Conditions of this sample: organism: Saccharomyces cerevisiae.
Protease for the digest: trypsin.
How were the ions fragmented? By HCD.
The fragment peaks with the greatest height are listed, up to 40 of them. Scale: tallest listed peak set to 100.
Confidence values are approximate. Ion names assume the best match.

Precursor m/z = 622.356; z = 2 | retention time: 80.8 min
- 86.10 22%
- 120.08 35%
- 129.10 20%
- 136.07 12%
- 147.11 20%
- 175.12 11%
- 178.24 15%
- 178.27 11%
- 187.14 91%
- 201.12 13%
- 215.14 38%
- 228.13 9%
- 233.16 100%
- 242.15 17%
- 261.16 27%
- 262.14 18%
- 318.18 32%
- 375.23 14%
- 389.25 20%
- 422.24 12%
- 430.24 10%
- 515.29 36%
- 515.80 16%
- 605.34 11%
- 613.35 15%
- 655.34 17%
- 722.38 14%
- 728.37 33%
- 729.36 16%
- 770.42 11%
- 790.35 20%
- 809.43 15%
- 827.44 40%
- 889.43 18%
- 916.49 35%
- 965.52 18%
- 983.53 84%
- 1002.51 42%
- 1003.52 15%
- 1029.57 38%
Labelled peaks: 187.14 [a2] | 215.14 [b2] | 1029.57 [y9] | 515.29 [y9 2+] | 120.08 [imm F] | 916.49 [y8] | 86.10 [imm L/I] | 147.11 [y1] | 129.10 [y1-H2O] | 262.14 [y2] | 613.35 [precursor-H2O 2+] | 375.23 [y3] | 605.34 [b6-H2O] | 770.42 [b7] | 430.24 [y7 2+]
Interpretation: TILGHTFVLDK
Confidence: 99%
Close rivals: none
Modified residues: none
Intensity explained: 40%
Bond coverage: 7 of 10
Residues the ladder does not order: T1-I2, H5-F7